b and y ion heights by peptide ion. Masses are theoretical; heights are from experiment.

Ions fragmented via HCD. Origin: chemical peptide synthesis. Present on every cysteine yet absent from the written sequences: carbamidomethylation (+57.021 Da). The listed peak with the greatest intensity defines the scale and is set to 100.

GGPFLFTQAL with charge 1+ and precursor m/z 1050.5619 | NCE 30
peak 936.52 6 <y8>
peak 919.47 16 <b9>
peak 848.43 10 <b8>
peak 720.37 20 <b7>
peak 619.32 46 <b6>
peak 579.31 13 <y5>
peak 472.26 100 <b5>
peak 432.25 11 <y4>
peak 359.17 80 <b4>
peak 212.10 32 <b3>
peak 132.10 7 <y1>

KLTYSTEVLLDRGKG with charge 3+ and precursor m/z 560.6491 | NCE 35
peak 1174.64 11 <y11>
peak 1087.61 7 <y10>
peak 1035.57 2 <b9>
peak 986.56 11 <y9>
peak 922.49 18 <b8>
peak 857.52 27 <y8>
peak 823.42 38 <b7>
peak 776.42 11 <y14++>
peak 758.45 80 <y7>
peak 694.38 11 <b6>
peak 669.36 9 <y12++>
peak 645.37 100 <y6>
peak 593.33 4 <b5>
peak 587.82 7 <y11++>
peak 544.31 4 <y10++>
peak 532.28 47 <y5>
peak 506.30 4 <b4>
peak 429.26 4 <y8++>
peak 417.26 24 <y4>
peak 379.73 20 <y7++>
peak 343.23 4 <b3>
peak 323.19 11 <y6++>
peak 261.16 4 <y3>
peak 242.19 13 <b2>
peak 209.13 9 <y4++>
peak 204.13 11 <y2>

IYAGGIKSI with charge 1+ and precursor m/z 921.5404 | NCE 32
peak 808.46 29 <y8>
peak 790.45 42 <b8>
peak 645.39 19 <y7>
peak 575.32 24 <b6>
peak 574.36 23 <y6>
peak 462.23 76 <b5>
peak 347.23 100 <y3>
peak 277.15 46 <b2>

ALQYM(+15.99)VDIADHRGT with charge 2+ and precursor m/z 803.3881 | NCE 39
peak 1130.53 2 <y10>
peak 983.49 10 <y9>
peak 884.42 13 <y8>
peak 769.40 17 <y7>
peak 656.31 11 <y6>
peak 585.27 6 <y5>
peak 476.25 3 <b4>
peak 470.25 100 <y4>
peak 333.19 7 <y3>
peak 313.19 17 <b3>
peak 185.13 15 <b2>

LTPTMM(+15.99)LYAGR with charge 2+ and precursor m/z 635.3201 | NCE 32
peak 1055.50 23 <y9>
peak 958.45 16 <y8>
peak 857.40 20 <y7>
peak 726.36 15 <y6>
peak 579.32 15 <y5>
peak 578.78 5 <y10++>
peak 528.25 100 <y9++>
peak 479.73 3 <y8++>
peak 466.24 15 <y4>
peak 429.20 5 <y7++>
peak 363.68 2 <y6++>
peak 303.18 8 <y3>
peak 232.14 5 <y2>
peak 215.14 16 <b2>
peak 175.12 5 <y1>

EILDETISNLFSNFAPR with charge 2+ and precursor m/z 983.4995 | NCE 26
peak 1495.75 4 <y13>
peak 1366.71 22 <y12>
peak 1265.66 24 <y11>
peak 1152.58 100 <y10>
peak 1128.58 12 <b10>
peak 1065.55 35 <y9>
peak 1015.49 3 <b9>
peak 951.50 33 <y8>
peak 901.45 4 <b8>
peak 838.42 62 <y7>
peak 814.42 13 <b7>
peak 701.34 23 <b6>
peak 691.35 47 <y6>
peak 604.32 21 <y5>
peak 600.29 13 <b5>
peak 490.28 14 <y4>
peak 471.24 12 <b4>
peak 356.22 8 <b3>
peak 343.21 47 <y3>
peak 272.17 92 <y2>
peak 243.13 15 <b2>
peak 175.12 4 <y1>

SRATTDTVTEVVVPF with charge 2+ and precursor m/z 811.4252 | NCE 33
peak 1359.71 39 <b13>
peak 1260.64 26 <b12>
peak 1161.57 27 <b11>
peak 1062.51 36 <b10>
peak 933.46 5 <b9>
peak 832.42 11 <b8>
peak 733.35 3 <b7>
peak 632.30 9 <b6>
peak 581.29 12 <b11++>
peak 531.76 15 <b10++>
peak 467.24 10 <b9++>
peak 416.71 4 <b8++>
peak 362.21 7 <y3>
peak 263.14 100 <y2>

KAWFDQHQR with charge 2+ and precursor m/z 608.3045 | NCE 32
peak 1087.51 83 <y8>
peak 1016.47 100 <y7>
peak 913.43 12 <b7>
peak 830.39 93 <y6>
peak 683.32 60 <y5>
peak 648.31 12 <b5>
peak 568.30 78 <y4>
peak 544.26 29 <y8++>
peak 508.74 46 <y7++>
peak 440.24 15 <y3>
peak 415.70 9 <y6++>
peak 386.22 10 <b3>
peak 303.18 16 <y2>
peak 200.14 21 <b2>
peak 175.12 34 <y1>

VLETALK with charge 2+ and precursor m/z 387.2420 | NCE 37
peak 674.41 35 <y6>
peak 561.32 49 <y5>
peak 432.28 61 <y4>
peak 331.23 50 <y3>
peak 260.20 94 <y2>
peak 213.16 24 <b2>
peak 147.11 100 <y1>

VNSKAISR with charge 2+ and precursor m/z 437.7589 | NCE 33
peak 775.44 32 <y7>
peak 661.40 94 <y6>
peak 574.37 38 <y5>
peak 500.28 2 <b5>
peak 446.27 100 <y4>
peak 429.25 12 <b4>
peak 388.22 63 <y7++>
peak 375.24 24 <y3>
peak 331.20 20 <y6++>
peak 301.15 6 <b3>
peak 287.69 8 <y5++>
peak 262.15 11 <y2>
peak 214.12 25 <b2>
peak 175.12 14 <y1>

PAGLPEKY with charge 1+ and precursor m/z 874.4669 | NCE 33
peak 777.41 4 <y7>
peak 706.38 6 <y6>
peak 693.39 10 <b7>
peak 649.36 4 <y5>
peak 565.30 8 <b6>
peak 536.27 100 <y4>
peak 439.22 6 <y3>
peak 436.26 6 <b5>
peak 339.20 20 <b4>
peak 310.18 56 <y2>
peak 226.12 43 <b3>
peak 182.08 2 <y1>
peak 169.10 6 <b2>

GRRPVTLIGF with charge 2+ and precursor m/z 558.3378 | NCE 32
peak 950.59 4 <b9>
peak 902.55 12 <y8>
peak 893.57 7 <b8>
peak 780.48 18 <b7>
peak 746.44 10 <y7>
peak 649.39 4 <y6>
peak 566.35 6 <b5>
peak 550.32 9 <y5>
peak 529.83 6 <y9++>
peak 475.80 64 <b9++>
peak 467.28 6 <b4>
peak 449.28 2 <y4>
peak 447.29 100 <b8++>
peak 390.75 87 <b7++>
peak 370.23 31 <b3>
peak 336.19 17 <y3>
peak 334.20 30 <b6++>
peak 283.68 2 <b5++>
peak 223.11 78 <y2>
peak 214.13 6 <b2>
peak 166.09 52 <y1>